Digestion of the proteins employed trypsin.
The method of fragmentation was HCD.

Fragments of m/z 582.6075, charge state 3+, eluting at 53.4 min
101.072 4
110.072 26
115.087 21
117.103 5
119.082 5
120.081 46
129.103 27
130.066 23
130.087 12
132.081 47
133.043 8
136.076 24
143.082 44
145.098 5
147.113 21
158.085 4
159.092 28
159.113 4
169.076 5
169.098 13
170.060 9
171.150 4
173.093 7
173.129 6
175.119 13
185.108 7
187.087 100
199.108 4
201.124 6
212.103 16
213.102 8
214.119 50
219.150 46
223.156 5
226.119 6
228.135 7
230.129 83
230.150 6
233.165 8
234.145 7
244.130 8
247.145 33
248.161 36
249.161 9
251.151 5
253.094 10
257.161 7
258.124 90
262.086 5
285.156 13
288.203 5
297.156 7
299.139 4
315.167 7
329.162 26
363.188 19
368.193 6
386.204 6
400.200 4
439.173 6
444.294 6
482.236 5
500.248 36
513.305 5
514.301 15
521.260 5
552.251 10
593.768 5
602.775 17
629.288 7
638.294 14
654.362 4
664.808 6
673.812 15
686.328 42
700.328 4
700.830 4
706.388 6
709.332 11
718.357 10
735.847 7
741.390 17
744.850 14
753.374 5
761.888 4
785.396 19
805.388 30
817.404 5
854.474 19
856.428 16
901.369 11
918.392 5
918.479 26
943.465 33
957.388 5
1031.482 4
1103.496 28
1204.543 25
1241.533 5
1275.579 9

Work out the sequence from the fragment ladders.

A neutral mass of 1744.801 Da follows from the precursor at m/z 582.6075 with charge 3+.

Reading the y ions from the C-terminus, with water plus a proton (19.018) as the start:
y1 147.113: +128.095 = K
y2 248.161: +101.048 = T
y3 363.188: +115.027 = D
y4 500.248: +137.060 = H
y5 686.328: +186.080 = W
y6 785.396: +99.068 = V
y7 856.428: +71.032 = A
y8 943.465: +87.037 = S
y9 1103.496: +160.031 = C(+57.02)
y10 1204.543: +101.047 = T
y11 1275.579: +71.036 = A
Interval from the last y ion to the full peptide (MH+): 470.23 = a gap, not read here

b ladder, read from the N-terminal end, beginning with a proton (1.007):
b2 258.124: +257.117 = perhaps A + W, or E + Q (order unknown)
b3 329.162: +71.038 = A
b4 400.200: +71.038 = A

From b 400.200, y 1275.579 and the neutral mass: 71.04 = A

Reading, N- to C-terminus: {257.117}AAAATC(+57.02)SAVWHDTK (unresolved stretches are given as masses).

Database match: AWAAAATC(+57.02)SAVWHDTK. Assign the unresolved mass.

257.117 Da is AW, whose residues add up to 257.116.
Calculated mass 1744.799 Da; observed 1744.801 Da.

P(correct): 99%
Peak assignments: 147.113: y1, 248.161: y2, 363.188: y3, 500.248: y4, 686.328: y5, 785.396: y6, 856.428: y7, 943.465: y8, 1103.496: y9, 552.251: y9²⁺, 1204.543: y10, 602.775: y10²⁺, 1275.579: y11, 638.294: y11²⁺, 673.812: y12²⁺, 709.332: y13²⁺, 744.850: y14²⁺, 258.124: b2, 329.162: b3, 400.200: b4, 129.103: y1-H2O, 130.087: y1-NH3, 230.150: y2-H2O, 173.093: y3-H2O²⁺, 482.236: y4-H2O, 593.768: y10-H2O²⁺, 629.288: y11-H2O²⁺, 664.808: y12-H2O²⁺, 700.328: y13-H2O²⁺, 735.847: y14-H2O²⁺, 230.129: a2, 115.087: internal AA-CO, 143.082: internal AA, 214.119: internal AAA, 226.119: internal AAT-H2O, 244.130: internal AAT, 253.094: internal HD, 262.086: internal TC(+57.02), 285.156: internal AAAA, 315.167: internal AAAT, 439.173: internal WHD, 110.072: H immonium, 133.043: C(cam) immonium, 159.092: W immonium, 700.830: y13-H2O²⁺ iso1
Probably mixed in: VFLSGM(+15.99)PELR, charge 2, m/z 582.81; its peaks: 175.119: y1, 247.145: b2, 288.203: y2, 514.301: y4, 718.357: y6, 805.388: y7, 918.479: y8